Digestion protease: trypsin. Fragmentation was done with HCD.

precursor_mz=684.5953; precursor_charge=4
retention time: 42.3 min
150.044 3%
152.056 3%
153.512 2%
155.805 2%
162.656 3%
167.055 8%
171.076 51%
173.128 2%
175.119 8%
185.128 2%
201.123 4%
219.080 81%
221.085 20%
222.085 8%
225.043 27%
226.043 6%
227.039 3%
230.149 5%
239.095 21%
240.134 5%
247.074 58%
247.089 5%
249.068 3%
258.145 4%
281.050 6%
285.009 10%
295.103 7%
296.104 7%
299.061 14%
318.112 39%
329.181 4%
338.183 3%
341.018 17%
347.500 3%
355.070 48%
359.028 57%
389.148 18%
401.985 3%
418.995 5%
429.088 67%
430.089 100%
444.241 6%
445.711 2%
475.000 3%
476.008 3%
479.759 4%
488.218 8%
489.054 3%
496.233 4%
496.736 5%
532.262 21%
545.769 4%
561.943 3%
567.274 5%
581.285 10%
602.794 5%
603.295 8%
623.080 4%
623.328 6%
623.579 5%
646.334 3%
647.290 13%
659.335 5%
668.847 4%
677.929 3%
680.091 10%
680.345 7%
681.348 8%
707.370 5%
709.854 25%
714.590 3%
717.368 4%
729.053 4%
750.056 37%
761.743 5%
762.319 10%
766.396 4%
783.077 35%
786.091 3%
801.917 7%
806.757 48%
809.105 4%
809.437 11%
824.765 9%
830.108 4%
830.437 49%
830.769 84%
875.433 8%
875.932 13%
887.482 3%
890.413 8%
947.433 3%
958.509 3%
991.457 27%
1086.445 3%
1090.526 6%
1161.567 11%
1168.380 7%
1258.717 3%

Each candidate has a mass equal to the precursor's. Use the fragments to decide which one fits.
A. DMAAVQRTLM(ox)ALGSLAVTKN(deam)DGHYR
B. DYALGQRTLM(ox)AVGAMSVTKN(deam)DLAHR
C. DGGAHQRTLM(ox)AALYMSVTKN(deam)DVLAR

Candidate A, DMAAVQRTLM(ox)ALGSLAVTKN(deam)DGHYR. Matched b and y ions by option: 30 for A, 1 for B and 1 for C.

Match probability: 0.99
Assigned peaks:
ion	m/z
int. SL-CO	173.128
y1	175.119
int. AL	185.128
int. SL	201.123
a2	219.080
int. TK	230.149
int. LGS-H2O	240.134
b2	247.074
int. LGS	258.145
b3	318.112
int. ALGS	329.181
y2	338.183
b4	389.148
y7(2+)	445.711
b5	488.218
y8(2+)	496.233
y4	532.262
y9(2+)	545.769
b10(2+)	567.274
y10(2+)	581.285
b11(2+)	602.794
y23(4+)	623.080
y23(4+) M+1	623.328
y23(4+) M+2	623.579
y5	647.290
b12(2+)	659.335
p-H2O(4+)	680.091
p-NH3(4+)	680.345
y12(2+)	681.348
y19(3+)	707.370
y13(2+)	709.854
y20(3+)	750.056
y6	762.319
y14(2+)	766.396
y21(3+)	783.077
y15(2+)	801.917
y22(3+)	806.757
y23(3+)	830.437
y23(3+) M+1	830.769
y16(2+)	875.433
y16(2+) M+1	875.932
y7	890.413
y8	991.457
y9	1090.526
y10	1161.567